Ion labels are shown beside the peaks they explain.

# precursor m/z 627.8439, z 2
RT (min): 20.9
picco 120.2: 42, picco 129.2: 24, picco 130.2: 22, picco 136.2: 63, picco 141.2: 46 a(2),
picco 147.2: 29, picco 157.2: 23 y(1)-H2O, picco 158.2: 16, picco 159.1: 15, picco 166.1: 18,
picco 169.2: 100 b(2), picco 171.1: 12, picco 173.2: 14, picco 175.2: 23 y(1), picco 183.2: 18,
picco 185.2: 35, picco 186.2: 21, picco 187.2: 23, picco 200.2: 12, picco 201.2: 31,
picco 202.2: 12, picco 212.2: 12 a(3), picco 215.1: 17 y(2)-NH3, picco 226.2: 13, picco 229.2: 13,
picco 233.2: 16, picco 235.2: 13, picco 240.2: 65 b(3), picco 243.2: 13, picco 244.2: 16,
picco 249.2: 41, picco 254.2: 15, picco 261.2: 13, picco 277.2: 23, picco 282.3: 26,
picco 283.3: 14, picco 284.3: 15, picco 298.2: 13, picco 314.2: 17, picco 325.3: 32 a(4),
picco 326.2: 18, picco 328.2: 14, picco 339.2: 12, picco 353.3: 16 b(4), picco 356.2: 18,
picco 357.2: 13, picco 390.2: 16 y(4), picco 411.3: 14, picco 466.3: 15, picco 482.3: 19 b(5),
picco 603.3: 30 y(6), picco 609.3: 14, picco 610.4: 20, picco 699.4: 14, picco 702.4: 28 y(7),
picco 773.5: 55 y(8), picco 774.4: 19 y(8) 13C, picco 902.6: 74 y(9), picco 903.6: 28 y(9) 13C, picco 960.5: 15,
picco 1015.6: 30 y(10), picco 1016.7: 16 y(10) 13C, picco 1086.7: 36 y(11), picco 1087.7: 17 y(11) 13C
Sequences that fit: {"APAIEAVNVTGGR": "99%"}
Modifications: none
Elemental formula: C53H91N17O18
Error: +0.4 ppm
Backbone bonds with an ion: 8 of 12
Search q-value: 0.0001
Taxon: Apis mellifera
Stretches of unproven order: A1-P2, N8-V9, T10-G12

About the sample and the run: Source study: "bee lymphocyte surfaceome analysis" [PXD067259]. Taxonomy: Apis mellifera. The sample: material: hemocytes; extract: cell-surface tryptic shaving peptides. The peptides come from proteins digested with trypsin. Fragmentation by HCD; spectra measured on Orbitrap Exploris 240. Fragment tolerance: 0.5 m/z.